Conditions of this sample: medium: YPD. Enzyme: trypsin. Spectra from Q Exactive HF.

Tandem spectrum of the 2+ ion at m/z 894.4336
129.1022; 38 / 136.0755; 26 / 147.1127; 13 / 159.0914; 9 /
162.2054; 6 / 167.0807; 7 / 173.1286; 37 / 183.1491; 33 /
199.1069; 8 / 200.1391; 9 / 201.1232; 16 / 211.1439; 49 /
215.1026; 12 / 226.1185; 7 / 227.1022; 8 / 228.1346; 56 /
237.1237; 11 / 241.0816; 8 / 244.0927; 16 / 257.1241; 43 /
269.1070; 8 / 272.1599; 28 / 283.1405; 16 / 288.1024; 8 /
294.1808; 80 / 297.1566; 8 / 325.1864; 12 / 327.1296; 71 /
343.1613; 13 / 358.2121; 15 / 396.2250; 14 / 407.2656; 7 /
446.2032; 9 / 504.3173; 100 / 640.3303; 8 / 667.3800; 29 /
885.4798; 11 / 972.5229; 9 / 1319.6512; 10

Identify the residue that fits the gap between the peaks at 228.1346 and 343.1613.
The interval measures 115.0267 and matches aspartate (D), residue mass 115.0269.

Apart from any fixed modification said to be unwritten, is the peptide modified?
No.

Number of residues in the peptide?
Length: 16 residues.

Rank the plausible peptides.
AGVDPNDFSAFYPIFK
Posterior probability: 0.99

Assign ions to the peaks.
mz,ion
129.1022,y1-18
136.0755,imm. Y
147.1127,y1
183.1491,internal PI-28
200.1391,a3
211.1439,internal PI
215.1026,internal VD
228.1346,b3
294.1808,y2
327.1296,internal DPN
343.1613,b4
358.2121,internal PIF
407.2656,y3
504.3173,y4
667.3800,y5
885.4798,y7
972.5229,y8